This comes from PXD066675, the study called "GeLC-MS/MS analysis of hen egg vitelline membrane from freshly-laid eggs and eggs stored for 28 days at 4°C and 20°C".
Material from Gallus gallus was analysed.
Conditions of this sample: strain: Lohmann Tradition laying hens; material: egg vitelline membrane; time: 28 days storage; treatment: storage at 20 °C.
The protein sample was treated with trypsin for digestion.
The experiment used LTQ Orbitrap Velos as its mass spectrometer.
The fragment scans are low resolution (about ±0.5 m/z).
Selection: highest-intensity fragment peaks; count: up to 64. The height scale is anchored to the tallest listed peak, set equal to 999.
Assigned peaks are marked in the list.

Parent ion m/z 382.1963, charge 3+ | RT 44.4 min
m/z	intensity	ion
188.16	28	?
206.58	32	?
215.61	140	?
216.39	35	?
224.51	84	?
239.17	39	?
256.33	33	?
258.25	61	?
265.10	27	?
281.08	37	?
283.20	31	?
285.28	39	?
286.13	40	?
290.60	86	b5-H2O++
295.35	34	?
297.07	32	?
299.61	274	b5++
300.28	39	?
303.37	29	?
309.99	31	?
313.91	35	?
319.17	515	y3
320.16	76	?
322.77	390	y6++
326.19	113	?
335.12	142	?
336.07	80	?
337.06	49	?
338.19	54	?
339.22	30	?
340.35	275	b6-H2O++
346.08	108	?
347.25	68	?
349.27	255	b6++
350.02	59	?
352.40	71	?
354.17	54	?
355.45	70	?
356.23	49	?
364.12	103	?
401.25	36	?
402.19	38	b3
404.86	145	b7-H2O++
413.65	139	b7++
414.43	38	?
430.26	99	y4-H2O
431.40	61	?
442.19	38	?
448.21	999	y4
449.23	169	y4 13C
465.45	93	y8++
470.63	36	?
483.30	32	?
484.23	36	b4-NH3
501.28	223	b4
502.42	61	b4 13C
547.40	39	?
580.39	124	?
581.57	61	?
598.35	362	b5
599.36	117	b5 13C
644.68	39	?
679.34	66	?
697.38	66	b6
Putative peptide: NTWVPVEGSR, confident
Calculated monoisotopic mass: 1143.5673 Da
Matched intensity: 63%
Organism: Gallus gallus
Residues whose order the peaks leave open: N1-T2, G8-R10